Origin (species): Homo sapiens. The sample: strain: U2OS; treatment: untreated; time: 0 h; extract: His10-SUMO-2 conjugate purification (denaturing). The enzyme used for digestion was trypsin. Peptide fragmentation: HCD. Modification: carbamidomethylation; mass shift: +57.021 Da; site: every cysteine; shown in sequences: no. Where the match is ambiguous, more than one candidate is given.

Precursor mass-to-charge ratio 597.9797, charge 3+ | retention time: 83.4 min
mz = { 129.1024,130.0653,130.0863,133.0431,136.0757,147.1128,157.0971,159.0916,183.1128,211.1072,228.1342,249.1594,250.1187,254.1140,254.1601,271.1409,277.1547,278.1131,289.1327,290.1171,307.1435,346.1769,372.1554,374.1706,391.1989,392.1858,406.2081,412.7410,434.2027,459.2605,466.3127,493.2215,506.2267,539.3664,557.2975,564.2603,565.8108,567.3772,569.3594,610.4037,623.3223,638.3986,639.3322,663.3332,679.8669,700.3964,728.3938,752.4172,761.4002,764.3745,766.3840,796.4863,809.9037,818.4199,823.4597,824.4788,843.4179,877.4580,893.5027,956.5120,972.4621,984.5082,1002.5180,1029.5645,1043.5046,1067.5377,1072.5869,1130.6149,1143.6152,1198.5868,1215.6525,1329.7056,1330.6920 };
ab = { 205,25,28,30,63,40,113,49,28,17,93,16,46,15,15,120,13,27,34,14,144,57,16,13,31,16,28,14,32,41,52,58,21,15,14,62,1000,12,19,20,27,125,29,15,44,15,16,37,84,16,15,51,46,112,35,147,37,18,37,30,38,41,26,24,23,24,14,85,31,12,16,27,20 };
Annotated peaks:
129.10	a1
130.09	y1-NH3
133.04	imm. C(cam)
136.08	imm. Y
147.11	y1
157.10	b1
159.09	imm. W
249.16	int YL-CO
250.12	int NY-CO
254.11	b2-NH3
254.16	int PR
271.14	b2
277.15	int YL
278.11	int NY
289.13	y2-H2O
290.12	y2-NH3
307.14	y2
391.20	int NYL
406.21	a3
434.20	b3
493.22	y3
506.23	int NYLD
557.30	y9-NH3++
564.26	y4
565.81	y9++
623.32	y10++
638.40	int PRITVA
663.33	y5
679.87	y11++
761.40	y12++
764.37	y6
809.90	y13-NH3++
818.42	y13++
877.46	y7
1130.61	y9
Peptide call: [Carbamyl]-LNYLDPRITVAWCK
P(correct): 0.99
Not ruled out: none
Theoretical neutral mass: 1790.9138 Da
Precursor error: +1.9 ppm
Bonds covered: 12 of 13
Source protein: DNA topoisomerase 1 (TOP1, P11387)